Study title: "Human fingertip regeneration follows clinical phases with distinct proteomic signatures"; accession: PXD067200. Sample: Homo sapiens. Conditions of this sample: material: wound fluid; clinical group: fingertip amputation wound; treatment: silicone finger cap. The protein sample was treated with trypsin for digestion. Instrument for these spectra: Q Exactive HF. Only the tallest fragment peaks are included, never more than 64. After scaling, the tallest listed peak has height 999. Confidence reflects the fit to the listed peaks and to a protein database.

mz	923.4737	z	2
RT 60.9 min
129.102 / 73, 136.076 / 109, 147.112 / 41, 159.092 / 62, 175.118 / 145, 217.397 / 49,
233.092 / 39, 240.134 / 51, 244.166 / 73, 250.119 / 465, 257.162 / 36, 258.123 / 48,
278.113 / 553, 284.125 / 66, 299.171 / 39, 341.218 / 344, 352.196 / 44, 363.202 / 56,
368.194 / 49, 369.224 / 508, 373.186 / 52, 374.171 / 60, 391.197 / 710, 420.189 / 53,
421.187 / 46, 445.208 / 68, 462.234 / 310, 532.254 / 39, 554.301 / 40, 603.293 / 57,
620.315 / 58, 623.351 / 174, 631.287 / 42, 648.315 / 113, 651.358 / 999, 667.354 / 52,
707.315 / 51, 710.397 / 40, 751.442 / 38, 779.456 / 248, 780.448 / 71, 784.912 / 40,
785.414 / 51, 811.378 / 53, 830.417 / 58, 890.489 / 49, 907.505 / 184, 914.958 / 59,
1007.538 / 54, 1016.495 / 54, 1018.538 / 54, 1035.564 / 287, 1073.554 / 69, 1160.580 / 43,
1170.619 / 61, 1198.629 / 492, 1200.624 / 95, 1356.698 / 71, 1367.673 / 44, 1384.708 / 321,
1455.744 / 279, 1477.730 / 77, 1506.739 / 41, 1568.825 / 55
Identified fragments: b3 391.197 | b2 278.113 | y10 1198.629 | a2 250.119 | y3 341.218 | y11 1384.708 | b4 462.234 | y9 1035.564 | y12 1455.744 | y7 779.456 | y8 907.505 | y6 623.351 | b5 648.315 | Y immonium 136.076 | y2 244.166 | y1-H2O 129.102 | b4-NH3 445.208 | W immonium 159.092 | b3-NH3 374.171 | prec-NH3²⁺ 914.958 | b9-H2O²⁺ 603.293 | a3 363.202 | y13 1568.825 | y9-NH3 1018.538 | internal YQQ 420.189 | b6 811.378 | b3-H2O 373.186 | y13²⁺ isotope 785.414 | y8-NH3 890.489 | internal AW 258.123 | internal AWY 421.187 | y11-NH3 1367.673 | b5-NH3 631.287 | y1 147.112 | y13²⁺ 784.912
Possible peptides:
  NYLAWYQQK[Formyl]PGQPPK (highly likely, 85%)
PTMs: formylation on K9
Precursor error: +6.4 ppm
Protein match: Immunoglobulin kappa variable 4-1 (IGKV4-1, P06312)
Organism: Homo sapiens
Measured neutral mass: 1844.933 Da
Order taken from the database: N1-Y2, P10-Q12